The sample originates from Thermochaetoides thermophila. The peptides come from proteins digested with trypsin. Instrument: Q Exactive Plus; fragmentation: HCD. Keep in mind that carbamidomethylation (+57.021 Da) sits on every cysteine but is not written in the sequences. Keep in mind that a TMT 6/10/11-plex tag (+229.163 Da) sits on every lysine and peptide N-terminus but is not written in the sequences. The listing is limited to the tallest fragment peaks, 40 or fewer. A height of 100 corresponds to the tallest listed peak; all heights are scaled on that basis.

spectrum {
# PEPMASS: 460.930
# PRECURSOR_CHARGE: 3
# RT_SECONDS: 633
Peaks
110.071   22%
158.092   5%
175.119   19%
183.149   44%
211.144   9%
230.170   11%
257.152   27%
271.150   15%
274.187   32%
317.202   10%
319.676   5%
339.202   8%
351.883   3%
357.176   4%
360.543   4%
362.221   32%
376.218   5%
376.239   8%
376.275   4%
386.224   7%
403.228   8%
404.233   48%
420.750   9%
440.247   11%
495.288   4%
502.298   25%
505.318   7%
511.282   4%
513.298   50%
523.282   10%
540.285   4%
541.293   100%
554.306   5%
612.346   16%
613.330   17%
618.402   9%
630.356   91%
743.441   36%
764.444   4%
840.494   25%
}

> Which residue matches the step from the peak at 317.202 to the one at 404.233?
It works out to 87.031, which fits serine (S) (residue mass 87.032).

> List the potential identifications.
SSHPIQVEVR
Confidence: 0.99
Other possibilities: none

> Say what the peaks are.
110.071: imm H, 158.092: y1-NH3, 175.119: y1, 183.149: int. PI-CO, 211.144: int. PI, 230.170: tag ion, 271.150: b3(2+), 274.187: y2, 317.202: b1, 319.676: b4(2+), 339.202: int. PIQ, 357.176: int. QVE, 376.218: b5(2+), 376.239: a2, 386.224: b2-H2O, 403.228: y3, 404.233: b2, 420.750: y7(2+), 440.247: b6(2+), 502.298: y4, 513.298: a3, 523.282: b3-H2O, 541.293: b3, 554.306: b8(2+), 612.346: y5-H2O, 613.330: y5-NH3, 630.356: y5, 743.441: y6, 840.494: y7

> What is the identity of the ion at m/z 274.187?
You are looking at y2 at m/z 274.187, which corresponds to the last 2 residues (VR), charge 1+.

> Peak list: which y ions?
y1, y2, y3, y4, y5, y6 and y7.